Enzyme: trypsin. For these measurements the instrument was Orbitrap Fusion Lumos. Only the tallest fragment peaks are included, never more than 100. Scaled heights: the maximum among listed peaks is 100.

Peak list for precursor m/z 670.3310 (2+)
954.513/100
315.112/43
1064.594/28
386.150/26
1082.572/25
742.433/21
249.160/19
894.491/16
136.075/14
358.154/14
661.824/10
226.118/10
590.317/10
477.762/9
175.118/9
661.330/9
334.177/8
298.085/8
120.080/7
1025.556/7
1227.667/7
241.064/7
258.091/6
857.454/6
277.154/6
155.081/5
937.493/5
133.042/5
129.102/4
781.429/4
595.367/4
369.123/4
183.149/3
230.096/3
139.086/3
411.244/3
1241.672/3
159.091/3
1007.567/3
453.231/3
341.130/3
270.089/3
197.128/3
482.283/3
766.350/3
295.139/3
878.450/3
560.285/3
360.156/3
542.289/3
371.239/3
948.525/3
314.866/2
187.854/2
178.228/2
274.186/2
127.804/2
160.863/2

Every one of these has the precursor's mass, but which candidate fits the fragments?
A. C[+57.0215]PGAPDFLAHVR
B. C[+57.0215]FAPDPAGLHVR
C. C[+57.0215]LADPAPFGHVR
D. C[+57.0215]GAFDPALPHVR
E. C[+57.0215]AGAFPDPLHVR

A (C[+57.0215]PGAPDFLAHVR). The counts of b and y ions that match are 15 for A, 4 for B, 4 for C, 4 for D and 4 for E.

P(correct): 99%
Fragment matches: immonium F at 120.080, a1 at 133.042, int PG at 155.081, y1 at 175.118, int PGA at 226.118, a2 at 230.096, b2 at 258.091, y2 at 274.186, b3 at 315.112, a4 at 358.154, int PDF at 360.156, b4 at 386.150, y3 at 411.244, y8 2+ at 477.762, y4 at 482.283, y11 2+ at 590.317, y5 at 595.367, p-H2O 2+ at 661.330, p-NH3 2+ at 661.824, y6 at 742.433, y7 at 857.454, y8-NH3 at 937.493, y8 at 954.513, y9 at 1025.556, y10 at 1082.572